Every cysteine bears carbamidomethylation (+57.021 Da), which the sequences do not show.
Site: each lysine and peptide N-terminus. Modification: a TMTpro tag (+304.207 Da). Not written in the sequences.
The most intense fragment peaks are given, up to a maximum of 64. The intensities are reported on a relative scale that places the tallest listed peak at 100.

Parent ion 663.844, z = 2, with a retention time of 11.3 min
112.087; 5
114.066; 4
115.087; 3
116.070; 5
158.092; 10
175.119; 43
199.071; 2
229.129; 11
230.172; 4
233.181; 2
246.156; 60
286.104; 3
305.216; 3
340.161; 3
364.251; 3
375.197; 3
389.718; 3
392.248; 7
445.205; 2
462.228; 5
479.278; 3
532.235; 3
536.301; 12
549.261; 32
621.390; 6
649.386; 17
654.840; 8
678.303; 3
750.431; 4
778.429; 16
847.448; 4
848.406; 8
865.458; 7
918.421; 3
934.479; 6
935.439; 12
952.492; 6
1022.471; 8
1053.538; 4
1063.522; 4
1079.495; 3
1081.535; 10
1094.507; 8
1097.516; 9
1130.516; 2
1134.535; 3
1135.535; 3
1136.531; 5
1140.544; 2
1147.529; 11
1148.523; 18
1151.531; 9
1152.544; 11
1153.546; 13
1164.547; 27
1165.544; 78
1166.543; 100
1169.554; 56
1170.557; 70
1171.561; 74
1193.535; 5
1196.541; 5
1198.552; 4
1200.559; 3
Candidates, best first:
1. SSGLESSEAR | very strong
Mods: only the fixed ones
Monoisotopic mass: 1325.6748 Da
Share of listed intensity explained: 37%
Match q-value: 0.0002
Order not shown by the fragments: none
Explained peaks: 175.12 is y_1+ | 246.16 is y_2+ | 375.20 is y_3+ | 462.23 is y_4+ | 549.26 is y_5+ | 678.30 is y_6+ | 848.41 is y_8+ | 935.44 is y_9+ | 392.25 is b_1+ | 479.28 is b_2+ | 536.30 is b_3+ | 649.39 is b_4+ | 778.43 is b_5+ | 865.46 is b_6+ | 952.49 is b_7+ | 1081.54 is b_8+ | 158.09 is y_1-NH3+ | 229.13 is y_2-NH3+ | 445.21 is y_4-NH3+ | 532.24 is y_5-NH3+ | 918.42 is y_9-NH3+ | 847.45 is b_6-H2O+ | 934.48 is b_7-H2O+ | 1063.52 is b_8-H2O+ | 364.25 is a_1+ | 621.39 is a_4+ | 750.43 is a_5+ | 1053.54 is a_8+ | 654.84 is precursor-H2O++ | 112.09 is imm. R-NH3 | 305.22 is tag ion

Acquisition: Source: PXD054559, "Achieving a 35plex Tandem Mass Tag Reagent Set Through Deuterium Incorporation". The sample was sourced from Homo sapiens. Protein digestion was performed with trypsin. MS2 fragmentation method: HCD.